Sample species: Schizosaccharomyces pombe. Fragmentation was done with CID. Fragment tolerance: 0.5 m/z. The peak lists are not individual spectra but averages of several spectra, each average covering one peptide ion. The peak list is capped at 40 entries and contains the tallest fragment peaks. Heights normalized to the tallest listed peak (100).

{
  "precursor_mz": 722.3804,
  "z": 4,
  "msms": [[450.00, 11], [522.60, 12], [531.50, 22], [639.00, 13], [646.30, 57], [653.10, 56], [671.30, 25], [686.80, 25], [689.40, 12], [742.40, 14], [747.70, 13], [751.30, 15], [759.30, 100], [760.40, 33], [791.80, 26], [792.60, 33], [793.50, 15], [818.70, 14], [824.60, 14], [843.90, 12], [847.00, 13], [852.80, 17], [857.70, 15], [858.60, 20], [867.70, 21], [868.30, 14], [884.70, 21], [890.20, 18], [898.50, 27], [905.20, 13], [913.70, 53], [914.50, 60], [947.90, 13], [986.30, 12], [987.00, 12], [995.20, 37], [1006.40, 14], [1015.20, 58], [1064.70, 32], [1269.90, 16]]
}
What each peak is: 646.30 y6 | 759.30 y7 +I | 858.60 y8 +V | 791.80 y15 2+ | 913.70 y17 2+ +NE | 995.20 y18 2+ +Y | 751.30 b7 | 898.50 b8 +F | 450.00 b8 2+ | 531.50 b9 2+ +Y | 653.10 b11 2+ +NE | 857.70 b15 2+ | 914.50 b16 2+ +L | 1015.20 b18 2+ +SN | 1064.70 b19 2+ +V | 742.40 y7-NH3 | 760.40 y7 M+1
Proposed peptide: LVHSSNLFYNEPAIELSNVINNSLAK - probable
Cleavages seen: 9 of 25 | Protein match: Probable acetylornithine aminotransferase, mitochondrial (arg1, O74548) | Organism: Schizosaccharomyces pombe | Stretches of unproven order: L1-L7, N10-E11, P12-E15, S17-N18, N21-K26